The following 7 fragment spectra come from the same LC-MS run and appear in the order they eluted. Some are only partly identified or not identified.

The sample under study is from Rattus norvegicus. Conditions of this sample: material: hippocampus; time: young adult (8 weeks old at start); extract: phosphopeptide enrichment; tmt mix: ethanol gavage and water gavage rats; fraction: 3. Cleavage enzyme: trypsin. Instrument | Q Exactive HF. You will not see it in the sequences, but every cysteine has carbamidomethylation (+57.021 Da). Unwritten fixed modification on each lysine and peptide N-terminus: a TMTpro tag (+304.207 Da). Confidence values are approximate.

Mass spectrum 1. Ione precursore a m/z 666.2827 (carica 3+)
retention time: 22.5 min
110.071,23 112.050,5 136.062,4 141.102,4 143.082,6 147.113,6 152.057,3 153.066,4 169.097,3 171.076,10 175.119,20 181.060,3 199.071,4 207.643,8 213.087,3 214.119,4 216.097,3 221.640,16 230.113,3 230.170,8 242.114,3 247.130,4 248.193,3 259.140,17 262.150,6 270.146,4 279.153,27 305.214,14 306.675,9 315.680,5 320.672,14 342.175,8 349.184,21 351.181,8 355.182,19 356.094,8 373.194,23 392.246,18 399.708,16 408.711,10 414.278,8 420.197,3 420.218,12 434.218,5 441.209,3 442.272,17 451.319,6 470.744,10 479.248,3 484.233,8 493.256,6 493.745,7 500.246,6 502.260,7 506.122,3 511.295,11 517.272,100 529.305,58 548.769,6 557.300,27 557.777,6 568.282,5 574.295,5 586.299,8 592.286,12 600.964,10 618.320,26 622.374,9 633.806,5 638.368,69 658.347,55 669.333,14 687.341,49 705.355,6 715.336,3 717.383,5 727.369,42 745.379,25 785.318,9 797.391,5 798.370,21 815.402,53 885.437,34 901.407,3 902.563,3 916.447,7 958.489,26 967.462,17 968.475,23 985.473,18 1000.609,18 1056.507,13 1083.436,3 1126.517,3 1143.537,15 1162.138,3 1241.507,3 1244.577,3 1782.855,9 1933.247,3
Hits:
1) HDTSAS(ph)TQS(ph)TPASSR (95%)
Protein match: Spectrin beta chain (Sptbn1, A6JQC5)
Protein positions: 2310-2324
What each peak is:
110.071	imm(H)
141.102	int. PA-28
169.097	int. PA
175.119	y1
221.640	b1^2
230.113	int. TQ
259.140	y5^2
262.150	y2
270.146	b2-18^2
279.153	b2^2
305.214	intact tag
320.672	b3-18^2
349.184	y3
373.194	b4^2
399.708	b5-18^2
408.711	b5^2
414.278	a1
420.218	y4
442.272	b1
493.745	b7-98^2
500.246	y5-17
517.272	y5
529.305	a2
557.300	b2
557.777	b8-98^2
618.320	y6
658.347	b3
687.341	y7-98
717.383	a4
727.369	b4-18
745.379	b4
785.318	y7
815.402	y8-98
885.437	b6-98
916.447	y9-98
1083.436	y10-98
1241.507	y12-98

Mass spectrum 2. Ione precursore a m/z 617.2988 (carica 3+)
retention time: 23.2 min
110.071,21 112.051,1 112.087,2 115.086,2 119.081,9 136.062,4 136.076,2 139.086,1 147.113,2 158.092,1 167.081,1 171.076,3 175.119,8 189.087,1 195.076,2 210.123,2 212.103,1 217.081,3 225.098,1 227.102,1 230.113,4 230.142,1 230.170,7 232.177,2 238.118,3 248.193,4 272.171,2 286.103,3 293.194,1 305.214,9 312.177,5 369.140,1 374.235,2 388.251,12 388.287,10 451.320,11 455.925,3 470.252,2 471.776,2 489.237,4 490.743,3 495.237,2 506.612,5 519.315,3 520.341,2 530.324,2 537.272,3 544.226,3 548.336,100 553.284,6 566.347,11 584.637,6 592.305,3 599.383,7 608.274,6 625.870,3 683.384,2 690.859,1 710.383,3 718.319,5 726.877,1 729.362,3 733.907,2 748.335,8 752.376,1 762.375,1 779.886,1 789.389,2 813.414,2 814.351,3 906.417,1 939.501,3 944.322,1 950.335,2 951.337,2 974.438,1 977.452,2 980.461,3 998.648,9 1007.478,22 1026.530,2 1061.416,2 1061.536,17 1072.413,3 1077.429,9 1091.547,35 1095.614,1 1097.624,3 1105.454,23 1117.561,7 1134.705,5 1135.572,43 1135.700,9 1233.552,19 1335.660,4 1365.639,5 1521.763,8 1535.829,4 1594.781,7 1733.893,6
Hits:
1) S(ph)THNSPIHTATGSR (70%)
2) ST(ph)HNSPIHTATGSR (10%)
3) STHNS(ph)PIHTATGSR (5%)
Protein match: C2 calcium-dependent domain containing 5 (C2cd5, A0A8I6GFP7)
Protein positions: 280-293
What each peak is for the first candidate:
110.071	imm(H)
112.087	imm(R-17)
158.092	y1-17
175.119	y1
305.214	intact tag
470.252	y9^2
584.637	parent-98^3
592.305	y6
729.362	y7
813.414	b5-98
939.501	y9
1026.530	y10

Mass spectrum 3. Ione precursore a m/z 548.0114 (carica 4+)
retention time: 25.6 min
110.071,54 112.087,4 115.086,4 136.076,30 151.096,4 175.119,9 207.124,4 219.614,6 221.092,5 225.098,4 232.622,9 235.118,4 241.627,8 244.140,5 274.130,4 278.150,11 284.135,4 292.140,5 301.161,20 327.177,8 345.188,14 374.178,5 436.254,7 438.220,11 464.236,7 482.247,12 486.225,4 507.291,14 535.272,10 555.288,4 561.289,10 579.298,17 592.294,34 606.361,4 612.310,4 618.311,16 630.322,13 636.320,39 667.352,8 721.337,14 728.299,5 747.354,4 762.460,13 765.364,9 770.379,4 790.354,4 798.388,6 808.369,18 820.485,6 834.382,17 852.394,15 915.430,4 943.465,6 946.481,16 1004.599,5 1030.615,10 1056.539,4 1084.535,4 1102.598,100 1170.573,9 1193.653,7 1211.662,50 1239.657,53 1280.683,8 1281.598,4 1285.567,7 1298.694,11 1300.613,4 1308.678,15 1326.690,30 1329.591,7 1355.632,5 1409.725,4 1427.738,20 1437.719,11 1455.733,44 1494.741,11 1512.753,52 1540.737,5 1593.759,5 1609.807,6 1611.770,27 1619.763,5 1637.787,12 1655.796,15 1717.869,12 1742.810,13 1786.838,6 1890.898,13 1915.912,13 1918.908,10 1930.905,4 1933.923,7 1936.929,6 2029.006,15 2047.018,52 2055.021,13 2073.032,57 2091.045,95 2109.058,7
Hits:
1) MAVRPQDHSEGPHTS(ph)R (95%)
Protein match: Receptor-type tyrosine-protein phosphatase N2 (Ptprn2, Q63475)
Protein positions: 663-678
What each peak is:
110.071	imm(H)
112.087	imm(R-17)
175.119	y1
241.627	y4-98^2
244.140	y2-98
292.140	int. GPH
345.188	y3-98
436.254	b1
482.247	y4-98
507.291	b2
579.298	y5-98
606.361	b3
636.320	y6-98
762.460	b4
765.364	y7-98
852.394	y8-98
1102.598	b7
1211.662	a8
1239.657	b8
1298.694	a9
1308.678	b9-18
1326.690	b9
1329.591	y12-98
1427.738	a10
1437.719	b10-18
1455.733	b10
1494.741	b11-18
1512.753	b11
1609.807	b12
1655.796	y15-98

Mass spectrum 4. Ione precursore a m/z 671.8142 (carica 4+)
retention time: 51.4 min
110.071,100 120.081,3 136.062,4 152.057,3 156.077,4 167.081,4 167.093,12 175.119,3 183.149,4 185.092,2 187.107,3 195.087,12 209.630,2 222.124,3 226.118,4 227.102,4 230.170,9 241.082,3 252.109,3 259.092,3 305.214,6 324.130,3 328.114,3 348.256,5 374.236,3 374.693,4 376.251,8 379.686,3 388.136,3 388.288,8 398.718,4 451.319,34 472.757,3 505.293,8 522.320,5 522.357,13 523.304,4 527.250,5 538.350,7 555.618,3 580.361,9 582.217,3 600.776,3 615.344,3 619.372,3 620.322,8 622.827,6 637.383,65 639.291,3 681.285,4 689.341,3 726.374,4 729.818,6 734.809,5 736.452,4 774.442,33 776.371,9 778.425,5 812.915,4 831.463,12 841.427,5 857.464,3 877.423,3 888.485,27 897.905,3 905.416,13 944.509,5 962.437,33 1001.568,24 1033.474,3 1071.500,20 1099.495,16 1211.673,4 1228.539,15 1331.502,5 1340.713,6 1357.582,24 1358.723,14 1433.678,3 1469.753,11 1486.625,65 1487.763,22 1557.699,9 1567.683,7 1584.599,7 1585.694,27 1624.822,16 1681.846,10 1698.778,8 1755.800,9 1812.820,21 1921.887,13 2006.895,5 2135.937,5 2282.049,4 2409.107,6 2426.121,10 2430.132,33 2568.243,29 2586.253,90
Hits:
1) AEDS(ph)SEGHEEEVLGGHGEK (70%)
2) AEDSS(ph)EGHEEEVLGGHGEK (25%)
Protein match: Receptor-type tyrosine-protein phosphatase-like N (Ptprn, Q63259)
Protein positions: 308-326
What each peak is for the first candidate:
110.071	imm(H)
167.093	int. GH-28
195.087	int. GH
241.082	int. EE-18
252.109	int. GGH
259.092	int. EE
305.214	intact tag
324.130	int. EGH
348.256	a1
376.251	b1
388.136	int. EEE
451.319	y1
505.293	b2
580.361	y2
615.344	y9^2
619.372	y3-18
620.322	b3
637.383	y3
689.341	b4-98
774.442	y4
776.371	b5-98
812.915	y12^2
831.463	y5
841.427	y13^2
888.485	y6
905.416	b6-98
962.437	b7-98
1001.568	y7
1099.495	b8-98
1211.673	y9-18
1228.539	b9-98
1340.713	y10-18
1357.582	b10-98
1358.723	y10
1469.753	y11-18
1486.625	b11-98
1487.763	y11
1584.599	b11
1585.694	b12-98
1624.822	y12
1681.846	y13
1698.778	b13-98
1755.800	b14-98
1812.820	b15-98
2006.895	b17-98
2135.937	b18-98

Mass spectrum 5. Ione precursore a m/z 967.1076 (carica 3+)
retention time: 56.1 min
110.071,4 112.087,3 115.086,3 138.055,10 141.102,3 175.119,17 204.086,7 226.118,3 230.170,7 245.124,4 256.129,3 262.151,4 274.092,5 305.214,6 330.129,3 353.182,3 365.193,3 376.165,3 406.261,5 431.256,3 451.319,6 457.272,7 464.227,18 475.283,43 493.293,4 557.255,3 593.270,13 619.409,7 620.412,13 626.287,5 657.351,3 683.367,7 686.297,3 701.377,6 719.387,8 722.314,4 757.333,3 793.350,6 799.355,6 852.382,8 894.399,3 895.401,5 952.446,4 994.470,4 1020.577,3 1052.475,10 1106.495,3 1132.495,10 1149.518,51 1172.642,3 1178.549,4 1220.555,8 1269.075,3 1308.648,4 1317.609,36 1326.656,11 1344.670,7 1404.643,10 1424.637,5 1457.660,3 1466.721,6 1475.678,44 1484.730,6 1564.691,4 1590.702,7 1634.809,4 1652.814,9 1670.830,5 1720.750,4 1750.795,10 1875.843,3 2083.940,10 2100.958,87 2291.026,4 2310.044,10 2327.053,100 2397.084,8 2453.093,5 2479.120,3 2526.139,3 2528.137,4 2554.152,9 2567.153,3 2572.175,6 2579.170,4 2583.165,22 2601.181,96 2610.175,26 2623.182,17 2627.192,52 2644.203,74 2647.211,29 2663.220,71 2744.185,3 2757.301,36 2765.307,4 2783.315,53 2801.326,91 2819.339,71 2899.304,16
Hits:
1) TS(ph)PEPQREDASPAPGTTAEEAMSR (99%)
What each peak is:
112.087	imm(R-17)
175.119	y1
226.118	int. PQ
245.124	y2-17
256.129	int. ASP
262.151	y2
305.214	intact tag
330.129	int. AEE
353.182	int. SPAP
376.165	y3-17
406.261	b1
464.227	y4
475.283	b2-98
557.255	int. PGTTAE
593.270	y5
626.287	int. PQRED
701.377	b4-98
722.314	y6
793.350	y7
799.355	b4
894.399	y8
1052.475	y10
1106.495	y21-18^2
1132.495	y11-17
1149.518	y11
1220.555	y12
1317.609	y13
1326.656	b9-98
1404.643	y14
1424.637	b9
1457.660	y15-18
1475.678	y15
1484.730	b11-98
1564.691	b11-18
1590.702	y16
1652.814	b13-98
1750.795	b13
1875.843	y18
2083.940	y20-17
2100.958	y20
2310.044	y22-17
2327.053	y22
2899.304	parent

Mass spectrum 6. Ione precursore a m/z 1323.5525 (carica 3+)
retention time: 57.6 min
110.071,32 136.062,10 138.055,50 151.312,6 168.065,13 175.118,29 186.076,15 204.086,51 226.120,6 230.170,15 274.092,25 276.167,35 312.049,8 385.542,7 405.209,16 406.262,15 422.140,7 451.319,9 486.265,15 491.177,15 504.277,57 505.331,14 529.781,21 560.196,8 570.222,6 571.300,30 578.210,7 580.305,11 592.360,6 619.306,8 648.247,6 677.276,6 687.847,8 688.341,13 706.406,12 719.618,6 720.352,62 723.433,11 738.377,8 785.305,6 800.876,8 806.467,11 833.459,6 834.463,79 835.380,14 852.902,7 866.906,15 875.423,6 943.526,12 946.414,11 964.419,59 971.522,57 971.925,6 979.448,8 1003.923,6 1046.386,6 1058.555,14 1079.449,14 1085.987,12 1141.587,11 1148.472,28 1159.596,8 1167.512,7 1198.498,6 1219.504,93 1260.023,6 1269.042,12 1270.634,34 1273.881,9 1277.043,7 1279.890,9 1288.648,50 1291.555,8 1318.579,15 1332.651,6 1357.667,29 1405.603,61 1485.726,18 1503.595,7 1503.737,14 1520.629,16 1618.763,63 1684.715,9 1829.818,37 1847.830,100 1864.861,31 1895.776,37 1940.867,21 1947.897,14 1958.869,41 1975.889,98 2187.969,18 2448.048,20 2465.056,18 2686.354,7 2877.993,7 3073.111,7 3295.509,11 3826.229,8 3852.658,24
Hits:
1) TVSNQHSTESQDNDQPDYDSVAS(ph)DEDTDVETR (99%)
Protein match: ARF GTPase-activating protein GIT2 (Git2, Q66H91)
Protein positions: 375-406
What each peak is:
110.071	imm(H)
175.118	y1
226.120	int. QP
276.167	y2
405.209	y3
406.262	b1
486.265	b6^2
491.177	int. PDYD
504.277	y4
505.331	b2
529.781	b7^2
571.300	b8-18^2
578.210	int. PDYDS
580.305	b8^2
592.360	b3
619.306	y5
677.276	int. PDYDSV
688.341	b10^2
706.406	b4
720.352	y6
800.876	b12-18^2
806.467	a5
834.463	b5
835.380	y7
866.906	b13^2
943.526	a6
946.414	y8-18
964.419	y8
971.522	b6
979.448	b15-18^2
1058.555	b7
1079.449	y9
1141.587	b8-18
1148.472	y10-98
1159.596	b8
1167.512	b18-17^2
1219.504	y11-98
1270.634	b9-18
1277.043	b20^2
1288.648	b9
1318.579	y12-98
1357.667	b10-18
1405.603	y13-98
1485.726	b11-18
1503.595	y13
1503.737	b11
1520.629	y14-98
1618.763	b12
1829.818	b14-18
1847.830	b14
1895.776	y17-98
1947.897	a15
1958.869	b15-17
1975.889	b15
2187.969	b17
2448.048	b19-18

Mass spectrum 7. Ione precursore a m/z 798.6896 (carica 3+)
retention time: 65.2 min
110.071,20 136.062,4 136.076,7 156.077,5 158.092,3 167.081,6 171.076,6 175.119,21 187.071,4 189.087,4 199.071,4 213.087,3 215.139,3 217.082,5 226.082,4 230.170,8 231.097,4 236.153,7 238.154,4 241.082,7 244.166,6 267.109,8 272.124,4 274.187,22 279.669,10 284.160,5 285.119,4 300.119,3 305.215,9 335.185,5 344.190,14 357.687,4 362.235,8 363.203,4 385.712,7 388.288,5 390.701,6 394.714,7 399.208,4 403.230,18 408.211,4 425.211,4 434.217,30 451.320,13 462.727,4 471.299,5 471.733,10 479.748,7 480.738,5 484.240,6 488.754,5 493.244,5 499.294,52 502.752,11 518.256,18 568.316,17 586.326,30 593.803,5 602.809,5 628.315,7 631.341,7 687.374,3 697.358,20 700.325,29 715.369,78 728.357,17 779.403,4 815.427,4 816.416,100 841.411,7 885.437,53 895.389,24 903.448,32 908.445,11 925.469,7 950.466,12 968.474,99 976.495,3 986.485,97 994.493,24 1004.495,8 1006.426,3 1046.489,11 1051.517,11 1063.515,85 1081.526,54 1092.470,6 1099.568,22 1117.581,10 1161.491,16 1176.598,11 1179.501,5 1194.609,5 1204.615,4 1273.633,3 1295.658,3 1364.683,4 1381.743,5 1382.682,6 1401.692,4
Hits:
1) GHSETSTLSS(ph)QPS(ph)IDEVR (95%)
What each peak is:
110.071	imm(H)
158.092	y1-17
171.076	int. TS-18
175.119	y1
189.087	int. TS
199.071	int. SE-18
213.087	int. ET-18
215.139	int. TL
217.082	int. SE
231.097	int. ET
274.187	y2
305.215	intact tag
362.235	b1
399.208	y7-98^2
403.230	y3
471.299	a2
499.294	b2
502.752	b7^2
518.256	y4
568.316	b3-18
586.326	b3
593.803	b9-18^2
602.809	b9^2
631.341	y5
687.374	a4
697.358	b4-18
715.369	b4
816.416	b5
885.437	b6-18
895.389	y7
903.448	b6
925.469	y8-98
976.495	a7
986.485	b7-18
1004.495	b7
1006.426	y8-17
1092.470	y9-98
1099.568	b8-18
1117.581	b8
1179.501	y10-98
1204.615	b9
1273.633	b10-98
1401.692	b11-98